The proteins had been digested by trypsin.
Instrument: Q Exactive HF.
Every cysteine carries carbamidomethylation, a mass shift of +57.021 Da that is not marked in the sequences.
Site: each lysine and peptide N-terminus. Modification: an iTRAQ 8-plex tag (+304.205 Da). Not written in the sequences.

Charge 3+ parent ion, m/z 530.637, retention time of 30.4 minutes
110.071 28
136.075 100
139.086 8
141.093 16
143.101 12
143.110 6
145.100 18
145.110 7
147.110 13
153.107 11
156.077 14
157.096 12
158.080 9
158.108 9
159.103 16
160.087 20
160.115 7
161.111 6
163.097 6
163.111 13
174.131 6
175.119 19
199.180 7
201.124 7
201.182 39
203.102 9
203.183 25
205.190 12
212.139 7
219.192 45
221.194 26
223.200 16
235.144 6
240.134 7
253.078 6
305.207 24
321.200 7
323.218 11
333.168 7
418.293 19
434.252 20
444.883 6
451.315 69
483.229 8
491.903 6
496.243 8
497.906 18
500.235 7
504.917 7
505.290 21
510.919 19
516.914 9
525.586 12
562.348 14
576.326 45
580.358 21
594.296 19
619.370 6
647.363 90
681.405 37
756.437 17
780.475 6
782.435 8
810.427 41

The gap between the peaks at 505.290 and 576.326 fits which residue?
The residue matching the gap of 71.036 is alanine (A), residue mass 71.037.

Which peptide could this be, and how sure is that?
EAAAYVTEK 0.99

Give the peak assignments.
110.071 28 ?
136.075 100 imm. Y
139.086 8 ?
141.093 16 ?
143.101 12 ?
143.110 6 ?
145.100 18 ?
145.110 7 ?
147.110 13 ?
153.107 11 ?
156.077 14 ?
157.096 12 ?
158.080 9 ?
158.108 9 ?
159.103 16 ?
160.087 20 ?
160.115 7 ?
161.111 6 ?
163.097 6 ?
163.111 13 ?
174.131 6 ?
175.119 19 ?
199.180 7 ?
201.124 7 int. VT
201.182 39 ?
203.102 9 ?
203.183 25 ?
205.190 12 ?
212.139 7 ?
219.192 45 ?
221.194 26 ?
223.200 16 ?
235.144 6 ?
240.134 7 ?
253.078 6 ?
305.207 24 ?
321.200 7 ?
323.218 11 ?
333.168 7 ?
418.293 19 ?
434.252 20 b1
444.883 6 ?
451.315 69 y1
483.229 8 ?
491.903 6 ?
496.243 8 ?
497.906 18 ?
500.235 7 ?
504.917 7 ?
505.290 21 b2
510.919 19 ?
516.914 9 ?
525.586 12 ?
562.348 14 y2-H2O
576.326 45 b3
580.358 21 y2
594.296 19 ?
619.370 6 a4
647.363 90 b4
681.405 37 y3
756.437 17 ?
780.475 6 y4
782.435 8 a5
810.427 41 b5